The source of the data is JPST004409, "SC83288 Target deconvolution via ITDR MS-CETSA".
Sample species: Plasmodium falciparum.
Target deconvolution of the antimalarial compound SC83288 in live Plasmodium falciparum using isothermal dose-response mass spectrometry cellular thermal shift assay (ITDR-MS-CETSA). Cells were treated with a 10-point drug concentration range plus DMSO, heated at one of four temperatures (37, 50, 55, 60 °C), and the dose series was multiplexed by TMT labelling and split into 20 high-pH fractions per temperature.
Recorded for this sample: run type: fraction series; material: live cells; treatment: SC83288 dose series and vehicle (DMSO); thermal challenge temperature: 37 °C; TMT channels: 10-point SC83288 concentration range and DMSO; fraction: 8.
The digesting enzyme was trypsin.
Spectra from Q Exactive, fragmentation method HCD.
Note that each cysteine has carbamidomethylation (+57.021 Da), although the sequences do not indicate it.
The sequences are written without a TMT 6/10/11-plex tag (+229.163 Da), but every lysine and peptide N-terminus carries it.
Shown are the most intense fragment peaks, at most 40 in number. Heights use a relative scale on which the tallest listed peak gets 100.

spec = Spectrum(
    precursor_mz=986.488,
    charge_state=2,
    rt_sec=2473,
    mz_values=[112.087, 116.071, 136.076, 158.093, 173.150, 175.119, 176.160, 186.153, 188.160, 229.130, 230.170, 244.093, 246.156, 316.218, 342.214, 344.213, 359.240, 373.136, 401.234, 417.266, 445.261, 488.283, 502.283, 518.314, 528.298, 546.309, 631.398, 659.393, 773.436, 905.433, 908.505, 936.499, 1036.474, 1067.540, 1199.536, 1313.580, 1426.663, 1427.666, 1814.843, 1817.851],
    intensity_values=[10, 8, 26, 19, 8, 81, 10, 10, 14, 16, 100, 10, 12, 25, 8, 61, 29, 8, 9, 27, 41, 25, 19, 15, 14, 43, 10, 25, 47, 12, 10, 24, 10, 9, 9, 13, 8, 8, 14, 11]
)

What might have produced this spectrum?
1) NTTLNYMSSNEELAR: 0.99

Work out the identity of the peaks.
230.170: intact tag; 175.119: y(1); 344.213: b(1); 773.436: b(5); 546.309: b(3); 445.261: b(2); 359.240: y(3); 417.266: a(2); 136.076: imm(Y); 316.218: a(1); 488.283: y(4); 659.393: b(4); 936.499: b(6); 158.093: y(1)-NH3; 229.130: y(2)-NH3; 518.314: a(3); 528.298: b(3)-H2O; 1313.580: y(11); 905.433: y(8); 246.156: y(2); 908.505: a(6); 244.093: NE internal; 112.087: imm(R-NH3); 631.398: a(4); 1036.474: y(9); 1067.540: b(7); 1199.536: y(10); 1427.666: y(12)+i; 1426.663: y(12); 342.214: y(3)-NH3; 373.136: NEE internal

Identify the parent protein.
Pyrroline-5-carboxylate reductase, putative (PF3D7_1357900, Q8IDC6), residues 42 to 56.